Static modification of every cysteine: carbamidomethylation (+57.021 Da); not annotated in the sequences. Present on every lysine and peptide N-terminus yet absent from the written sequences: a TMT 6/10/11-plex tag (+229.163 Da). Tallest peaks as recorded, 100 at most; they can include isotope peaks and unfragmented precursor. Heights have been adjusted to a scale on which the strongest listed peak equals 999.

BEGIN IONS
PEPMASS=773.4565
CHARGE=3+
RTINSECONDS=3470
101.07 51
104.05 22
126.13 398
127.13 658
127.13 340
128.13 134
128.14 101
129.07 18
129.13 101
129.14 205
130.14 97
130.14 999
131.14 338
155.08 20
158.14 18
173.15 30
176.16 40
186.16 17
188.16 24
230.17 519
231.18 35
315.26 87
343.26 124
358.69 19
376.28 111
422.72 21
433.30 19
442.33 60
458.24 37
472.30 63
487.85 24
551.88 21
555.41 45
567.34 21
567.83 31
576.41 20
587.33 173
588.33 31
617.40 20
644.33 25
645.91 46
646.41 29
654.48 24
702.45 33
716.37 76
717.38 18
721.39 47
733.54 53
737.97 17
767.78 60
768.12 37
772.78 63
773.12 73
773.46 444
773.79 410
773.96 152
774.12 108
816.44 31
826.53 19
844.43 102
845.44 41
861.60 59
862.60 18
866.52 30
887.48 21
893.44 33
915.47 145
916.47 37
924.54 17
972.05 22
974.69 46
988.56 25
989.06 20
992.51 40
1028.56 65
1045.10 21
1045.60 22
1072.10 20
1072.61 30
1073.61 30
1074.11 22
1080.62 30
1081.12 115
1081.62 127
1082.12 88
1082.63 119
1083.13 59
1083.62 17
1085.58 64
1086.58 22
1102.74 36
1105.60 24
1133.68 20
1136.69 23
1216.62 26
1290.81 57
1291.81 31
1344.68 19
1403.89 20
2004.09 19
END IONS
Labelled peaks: 376.28 y1, 733.54 y2, 861.60 y3, 974.69 y4, 487.85 y4 2+, 1102.74 y5, 551.88 y5 2+, 617.40 y6 2+, 1290.81 y7, 645.91 y7 2+, 1403.89 y8, 702.45 y8 2+, 737.97 y9 2+, 866.52 y11 2+, 988.56 y13 2+, 343.26 b1, 472.30 b2, 587.33 b3, 716.37 b4, 844.43 b5, 915.47 b6, 1028.56 b7, 1085.58 b8, 1216.62 b9, 1344.68 b10, 972.05 b13 2+, 315.26 a1, 816.44 a5, 887.48 a6, 767.78 parent-NH3 3+, 773.46 parent 3+, 101.07 immonium Q, 104.05 immonium M, 230.17 cleaved tag, 126.13 reporter, 127.13 reporter, 127.13 reporter, 128.13 reporter, 128.14 reporter, 129.13 reporter, 129.14 reporter, 130.14 reporter, 130.14 reporter, 131.14 reporter, 231.18 cleaved tag isotope, 588.33 b3 isotope, 646.41 y7 2+ isotope, 717.38 b4 isotope, 768.12 parent-NH3 3+ isotope, 773.79 parent 3+ isotope, 774.12 parent 3+ 2nd isotope, 845.44 b5 isotope, 862.60 y3 isotope, 916.47 b6 isotope, 989.06 y13 2+ isotope, 1086.58 b8 isotope, 1291.81 y7 isotope
Proposed sequence: IEDEQALGMQLQKK (prob. 0.99)
Calculated mass: 2317.3284 Da | Error: +8.3 ppm | Intensity explained: 80% | Cleavages seen: 13 of 13

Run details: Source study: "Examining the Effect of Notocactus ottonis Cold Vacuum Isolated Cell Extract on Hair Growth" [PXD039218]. Digestion of the proteins employed trypsin. For these measurements the instrument was Q Exactive and fragmentation was done by HCD.